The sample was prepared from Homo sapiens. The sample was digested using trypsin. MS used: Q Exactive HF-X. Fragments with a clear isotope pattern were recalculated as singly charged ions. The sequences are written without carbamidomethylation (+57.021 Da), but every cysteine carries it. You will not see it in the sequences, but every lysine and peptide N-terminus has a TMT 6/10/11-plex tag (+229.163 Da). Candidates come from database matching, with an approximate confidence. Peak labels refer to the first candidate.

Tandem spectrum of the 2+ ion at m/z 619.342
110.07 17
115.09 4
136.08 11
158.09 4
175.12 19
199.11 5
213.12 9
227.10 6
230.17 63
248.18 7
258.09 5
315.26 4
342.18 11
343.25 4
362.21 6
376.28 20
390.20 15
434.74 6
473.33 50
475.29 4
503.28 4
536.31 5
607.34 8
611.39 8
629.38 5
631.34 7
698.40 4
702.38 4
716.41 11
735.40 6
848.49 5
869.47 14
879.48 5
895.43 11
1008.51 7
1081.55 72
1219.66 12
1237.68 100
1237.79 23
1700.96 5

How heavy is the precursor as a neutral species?
A neutral mass of 1236.669 Da follows from (m/z − 1.00728) × 2.

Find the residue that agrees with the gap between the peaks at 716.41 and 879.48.
The interval measures 163.07 and matches tyrosine (Y), residue mass 163.06.

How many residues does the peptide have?
A total of 9 residues.

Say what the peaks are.
175.12 is y1, 895.43 is y8, 343.25 is b1, 629.38 is b4, 716.41 is b5, 879.48 is b6, 158.09 is y1-NH3, 342.18 is y3-NH3, 698.40 is b5-H2O, 315.26 is a1, 473.33 is a3, 1237.68 is prec, 136.08 is imm(Y), 230.17 is whole tag

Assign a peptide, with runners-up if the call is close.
{"ISAQSYPSR": "99%"}